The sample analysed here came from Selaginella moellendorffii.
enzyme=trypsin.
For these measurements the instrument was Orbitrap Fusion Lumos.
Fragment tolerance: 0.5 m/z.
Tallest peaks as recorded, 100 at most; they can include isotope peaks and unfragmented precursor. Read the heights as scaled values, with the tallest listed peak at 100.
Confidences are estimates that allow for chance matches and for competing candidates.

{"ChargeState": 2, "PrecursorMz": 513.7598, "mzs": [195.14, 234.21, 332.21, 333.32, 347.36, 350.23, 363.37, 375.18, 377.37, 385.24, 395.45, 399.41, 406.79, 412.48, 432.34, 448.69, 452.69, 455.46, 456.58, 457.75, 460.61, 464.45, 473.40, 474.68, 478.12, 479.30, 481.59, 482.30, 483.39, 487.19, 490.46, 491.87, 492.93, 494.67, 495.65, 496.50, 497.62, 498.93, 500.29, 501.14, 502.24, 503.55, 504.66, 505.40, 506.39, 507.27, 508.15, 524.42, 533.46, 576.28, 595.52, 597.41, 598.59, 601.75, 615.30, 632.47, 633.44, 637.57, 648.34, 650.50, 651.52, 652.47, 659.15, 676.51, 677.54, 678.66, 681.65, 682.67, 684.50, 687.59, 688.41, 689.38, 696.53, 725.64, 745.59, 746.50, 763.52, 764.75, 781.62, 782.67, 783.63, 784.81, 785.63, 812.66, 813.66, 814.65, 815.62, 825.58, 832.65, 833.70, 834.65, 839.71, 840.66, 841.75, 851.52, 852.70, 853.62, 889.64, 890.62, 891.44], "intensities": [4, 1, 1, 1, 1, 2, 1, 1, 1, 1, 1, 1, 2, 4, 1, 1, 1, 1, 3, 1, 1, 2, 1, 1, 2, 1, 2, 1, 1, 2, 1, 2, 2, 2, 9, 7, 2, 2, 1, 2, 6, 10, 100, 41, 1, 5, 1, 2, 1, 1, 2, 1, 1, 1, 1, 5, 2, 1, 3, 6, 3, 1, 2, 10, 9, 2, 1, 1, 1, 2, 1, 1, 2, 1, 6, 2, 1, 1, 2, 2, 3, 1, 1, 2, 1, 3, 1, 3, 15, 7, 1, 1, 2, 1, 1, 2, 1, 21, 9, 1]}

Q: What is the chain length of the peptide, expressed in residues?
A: 9 residues in total.

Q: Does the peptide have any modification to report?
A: The answer is no.

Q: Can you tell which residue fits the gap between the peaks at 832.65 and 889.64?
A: The residue mass of glycine (G) is 57.02, which matches the gap of 56.99.

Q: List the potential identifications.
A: HGSLEAWAR
Certainty: secure

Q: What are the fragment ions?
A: 195.14 is b2, 503.55 is y4, 504.66 is precursor-H2O++, 524.42 is b5, 632.47 is y5, 633.44 is y5 isotope, 745.59 is y6, 746.50 is y6 isotope, 814.65 is y7-H2O, 815.62 is y7-H2O isotope, 832.65 is y7, 833.70 is y7 isotope, 889.64 is y8, 890.62 is y8 isotope

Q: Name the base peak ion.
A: The annotation at m/z 504.66 is precursor-H2O++, which stands for the whole peptide after loss of water.

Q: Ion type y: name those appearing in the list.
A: y4, y5, y6, y7 and y8.

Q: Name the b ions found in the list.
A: b2 and b5.

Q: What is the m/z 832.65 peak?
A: The identity of the m/z 832.65 peak is y7: the last 7 residues (SLEAWAR), charge 1+.